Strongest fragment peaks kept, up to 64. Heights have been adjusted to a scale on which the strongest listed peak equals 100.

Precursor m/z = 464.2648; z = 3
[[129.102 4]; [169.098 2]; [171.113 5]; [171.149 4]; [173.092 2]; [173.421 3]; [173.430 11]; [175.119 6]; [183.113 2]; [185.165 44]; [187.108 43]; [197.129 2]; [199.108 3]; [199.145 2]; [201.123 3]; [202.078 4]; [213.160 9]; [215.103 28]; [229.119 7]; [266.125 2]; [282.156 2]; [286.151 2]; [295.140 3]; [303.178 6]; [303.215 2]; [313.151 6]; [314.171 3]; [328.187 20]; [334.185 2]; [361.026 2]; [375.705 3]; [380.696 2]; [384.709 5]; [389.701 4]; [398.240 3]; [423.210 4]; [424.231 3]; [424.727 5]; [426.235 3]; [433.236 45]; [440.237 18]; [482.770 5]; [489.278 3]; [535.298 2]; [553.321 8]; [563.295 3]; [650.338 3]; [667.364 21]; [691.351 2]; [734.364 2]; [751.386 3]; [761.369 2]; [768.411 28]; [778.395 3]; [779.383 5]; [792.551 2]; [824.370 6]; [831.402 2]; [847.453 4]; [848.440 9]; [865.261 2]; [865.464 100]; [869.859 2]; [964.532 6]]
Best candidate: VLDVVPTNIHQR (prob. 99%)
Elemental formula: C61H103N19O18
Theoretical neutral mass: 1389.7728 Da
Error: -0.2 ppm
Explained intensity: 87%
Source protein: Fructose-1,6-bisphosphatase isozyme 2 (fbp2, B5DGL9)
Location: 308-319
Protein's organism: Salmo salar
Neutral mass: 1389.773 Da
Residues whose order the peaks leave open: V1-L2
Annotation:
175.119,y(1) +R
303.178,y(2) +Q
440.237,y(3) +H
553.321,y(4) +I
667.364,y(5) +N
334.185,y(5)^2+
768.411,y(6) +T
384.709,y(6)^2+
865.464,y(7) +P
433.236,y(7)^2+
964.532,y(8) +V
482.770,y(8)^2+
213.160,b(2) +VL
328.187,b(3) +D
286.151,y(2)-NH3
423.210,y(3)-NH3
650.338,y(5)-NH3
751.386,y(6)-NH3
375.705,y(6)-H2O^2+
847.453,y(7)-H2O
848.440,y(7)-NH3
424.231,y(7)-H2O^2+
424.727,y(7)-NH3^2+
185.165,a(2)
171.113,internal-PT-CO
171.149,internal-VV-CO
187.108,internal-DV-CO
197.129,internal-VP
199.108,internal-PT
199.145,internal-VV
201.123,internal-LD-CO
215.103,internal-DV
229.119,internal-LD
266.125,internal-HQ
295.140,internal-PTN-H2O
313.151,internal-PTN
314.171,internal-DVV
426.235,internal-PTNI
563.295,internal-PTNIH
691.351,internal-PTNIHQ

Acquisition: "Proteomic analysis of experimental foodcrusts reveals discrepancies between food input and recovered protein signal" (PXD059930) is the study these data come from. Salmon, beef fat and beetroot were mixed in 20% steps (21 mixtures), cooked repeatedly in ceramic vessels and the charred foodcrust was sampled after the 1st, 5th and 9th cooking and after 52 days of burial. Proteomics tested how well the recovered proteins reflect the food input. This deposit holds a few food reference runs and a foodcrust run. Protease used: trypsin. Spectra from Orbitrap Fusion, fragmentation method HCD.